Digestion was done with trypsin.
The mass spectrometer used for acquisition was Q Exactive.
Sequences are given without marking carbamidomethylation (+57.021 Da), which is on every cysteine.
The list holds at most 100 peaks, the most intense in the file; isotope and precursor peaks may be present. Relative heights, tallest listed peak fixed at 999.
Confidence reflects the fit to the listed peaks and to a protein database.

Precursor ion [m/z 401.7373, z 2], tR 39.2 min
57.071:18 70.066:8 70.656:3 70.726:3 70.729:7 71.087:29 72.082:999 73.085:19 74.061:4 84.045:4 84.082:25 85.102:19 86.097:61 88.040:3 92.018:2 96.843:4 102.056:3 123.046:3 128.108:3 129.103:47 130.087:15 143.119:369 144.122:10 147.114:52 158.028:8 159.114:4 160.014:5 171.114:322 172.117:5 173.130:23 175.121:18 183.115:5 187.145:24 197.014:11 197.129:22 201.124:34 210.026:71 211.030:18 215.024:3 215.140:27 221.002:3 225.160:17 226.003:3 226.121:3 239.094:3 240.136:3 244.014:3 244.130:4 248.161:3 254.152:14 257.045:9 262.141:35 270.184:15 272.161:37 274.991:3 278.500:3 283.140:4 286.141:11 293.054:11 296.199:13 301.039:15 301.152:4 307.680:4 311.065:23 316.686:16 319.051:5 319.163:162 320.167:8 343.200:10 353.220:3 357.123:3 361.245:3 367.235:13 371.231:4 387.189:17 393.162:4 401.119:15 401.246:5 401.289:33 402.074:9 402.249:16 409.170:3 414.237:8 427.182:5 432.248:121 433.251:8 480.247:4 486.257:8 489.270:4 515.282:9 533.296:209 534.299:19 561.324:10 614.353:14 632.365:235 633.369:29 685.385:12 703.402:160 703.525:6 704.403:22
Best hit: VAVTIGDK (prob. 99%)
Matched intensity: 87%
Peak labels:
V immonium 72.082
a2 143.119
b2 171.114
y6 632.365
y5 533.296
y3 319.163
y7 703.402
y4 432.248
L/I immonium 86.097
y1 147.114
y1-H2O 129.103
internal AVT 272.161
y2 262.141
internal VT 201.124
y6 13C 633.369
internal TI 215.140
K-NH3 immonium 84.082
internal TI-CO 187.145
internal VT-CO 173.130
y7 13C 704.403
internal TI-H2O 197.129
y5 13C 534.299
V immonium 13C 73.085
internal TIGD 387.189
y6^2 316.686
y1-NH3 130.087
b3 270.184
y6-H2O 614.353
internal AVT-H2O 254.152
y7-H2O 685.385
internal IGD 286.141
a2 13C 144.122
y7-H2O^2 343.200
y5-H2O 515.282
y4 13C 433.251
y4-H2O 414.237
y3 13C 320.167
internal VT-H2O 183.115
b2 13C 172.117
b4 371.231
y2-H2O 244.130
y3-H2O 301.152
y6-H2O^2 307.680
T immonium 74.061
b4-H2O 353.220
D immonium 88.040